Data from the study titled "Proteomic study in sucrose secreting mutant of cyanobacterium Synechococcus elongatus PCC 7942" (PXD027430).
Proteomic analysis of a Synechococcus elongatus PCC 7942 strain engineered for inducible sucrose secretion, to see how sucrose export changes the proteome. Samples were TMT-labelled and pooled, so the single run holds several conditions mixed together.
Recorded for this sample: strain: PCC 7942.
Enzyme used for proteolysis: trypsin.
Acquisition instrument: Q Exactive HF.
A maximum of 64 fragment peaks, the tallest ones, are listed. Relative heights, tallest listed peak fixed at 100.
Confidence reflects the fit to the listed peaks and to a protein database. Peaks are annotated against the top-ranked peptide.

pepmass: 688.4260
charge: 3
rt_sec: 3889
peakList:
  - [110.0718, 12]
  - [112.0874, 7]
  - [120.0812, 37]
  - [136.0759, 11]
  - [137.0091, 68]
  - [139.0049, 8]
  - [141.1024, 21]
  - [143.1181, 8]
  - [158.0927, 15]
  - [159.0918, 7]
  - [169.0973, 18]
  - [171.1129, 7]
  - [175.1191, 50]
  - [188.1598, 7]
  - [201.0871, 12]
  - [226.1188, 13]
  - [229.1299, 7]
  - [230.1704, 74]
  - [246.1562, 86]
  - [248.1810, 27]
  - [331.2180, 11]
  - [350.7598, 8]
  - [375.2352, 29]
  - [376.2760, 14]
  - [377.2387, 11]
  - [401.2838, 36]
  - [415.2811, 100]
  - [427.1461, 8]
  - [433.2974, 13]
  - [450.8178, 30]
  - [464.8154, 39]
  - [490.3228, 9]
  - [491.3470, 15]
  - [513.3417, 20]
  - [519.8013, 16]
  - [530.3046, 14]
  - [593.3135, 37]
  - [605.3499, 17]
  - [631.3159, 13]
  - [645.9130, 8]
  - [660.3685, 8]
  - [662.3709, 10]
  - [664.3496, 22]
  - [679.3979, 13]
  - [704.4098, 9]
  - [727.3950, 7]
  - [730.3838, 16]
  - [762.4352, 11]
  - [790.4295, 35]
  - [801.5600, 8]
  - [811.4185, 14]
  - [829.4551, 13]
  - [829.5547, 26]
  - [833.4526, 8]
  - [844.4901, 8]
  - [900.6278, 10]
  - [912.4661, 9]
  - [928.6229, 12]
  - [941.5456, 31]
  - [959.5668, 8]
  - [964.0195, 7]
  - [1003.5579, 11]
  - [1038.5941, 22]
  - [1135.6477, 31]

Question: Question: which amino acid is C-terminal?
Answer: R, arginine.

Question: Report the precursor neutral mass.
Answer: Neutral mass: 2062.256 Da; formula: (m/z − 1.00728) × 3.

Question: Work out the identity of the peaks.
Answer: y(1)+ (175.1191), y(3)+ (375.2352), y(6)+ (660.3685), y(8)+ (844.4901), y(9)+ (941.5456), y(10)+ (1038.5941), y(10)++ (519.8013), y(11)+ (1135.6477), b(2)++ (350.7598), b(3)+ (829.5547), b(3)++ (415.2811), b(4)+ (928.6229), b(4)++ (464.8154), b(5)++ (513.3417), b(8)++ (645.9130), y(1)-NH3+ (158.0927), a(3)+ (801.5600), a(4)+ (900.6278), R-NH3 immonium (112.0874), tag ion (230.1704)

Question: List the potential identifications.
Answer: [+229.1629]-LK[+229.1629]EVPPPALVADLSR (confidence 99%)

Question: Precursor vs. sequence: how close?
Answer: m/z (calc) = 688.4258; error = +0.3 ppm.

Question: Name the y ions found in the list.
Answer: y1, y3, y6, y8, y9, y10 and y11.

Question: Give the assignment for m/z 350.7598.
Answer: The m/z 350.7598 peak is b(2)++, meaning the first 2 residues (LK), charge 2+.